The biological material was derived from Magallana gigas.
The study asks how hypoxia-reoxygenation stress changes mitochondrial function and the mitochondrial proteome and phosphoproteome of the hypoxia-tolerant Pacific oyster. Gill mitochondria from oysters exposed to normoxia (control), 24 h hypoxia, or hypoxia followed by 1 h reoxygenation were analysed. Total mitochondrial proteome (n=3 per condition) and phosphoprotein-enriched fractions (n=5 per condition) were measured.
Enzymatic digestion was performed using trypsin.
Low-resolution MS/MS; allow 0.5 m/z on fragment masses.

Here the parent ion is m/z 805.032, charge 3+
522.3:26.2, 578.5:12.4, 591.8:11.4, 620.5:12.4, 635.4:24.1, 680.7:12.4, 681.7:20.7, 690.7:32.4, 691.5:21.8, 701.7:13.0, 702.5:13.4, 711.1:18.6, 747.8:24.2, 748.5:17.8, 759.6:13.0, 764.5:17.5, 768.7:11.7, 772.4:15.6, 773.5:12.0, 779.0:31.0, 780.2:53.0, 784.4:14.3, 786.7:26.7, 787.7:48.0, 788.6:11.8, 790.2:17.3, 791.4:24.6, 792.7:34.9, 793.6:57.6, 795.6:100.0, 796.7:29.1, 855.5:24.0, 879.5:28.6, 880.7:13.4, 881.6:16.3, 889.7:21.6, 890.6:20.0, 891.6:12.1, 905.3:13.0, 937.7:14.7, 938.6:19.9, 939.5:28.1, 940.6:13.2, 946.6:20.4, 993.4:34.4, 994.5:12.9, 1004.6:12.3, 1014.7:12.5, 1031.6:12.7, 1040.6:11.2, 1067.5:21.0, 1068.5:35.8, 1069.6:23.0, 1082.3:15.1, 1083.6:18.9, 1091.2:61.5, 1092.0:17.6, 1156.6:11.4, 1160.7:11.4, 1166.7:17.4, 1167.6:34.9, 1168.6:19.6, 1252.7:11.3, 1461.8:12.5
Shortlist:
1) TMTEAAHIPTFGYNDEIDMTR: 99%
Modifications: none | Monoisotopic mass: 2412.0726 Da | Explained intensity: 27% | Order not fixed by the main ion series: T1-M2, E4-A6, H7-I8, T10-Y13, D18-R21
What each peak is:
* 522.3 = y4
* 620.5 = b12-H2O(2+)
* 635.4 = y5
* 711.1 = b13(2+)
* 764.5 = y6
* 780.2 = y13(2+)
* 855.5 = b8
* 879.5 = y7
* 905.3 = y15(2+)
* 946.6 = b17(2+)
* 993.4 = y8
* 994.5 = y8 iso1
* 1040.6 = y18(2+)
* 1091.2 = y19(2+)
* 1156.6 = y9 or y20(2+)
* 1461.8 = y12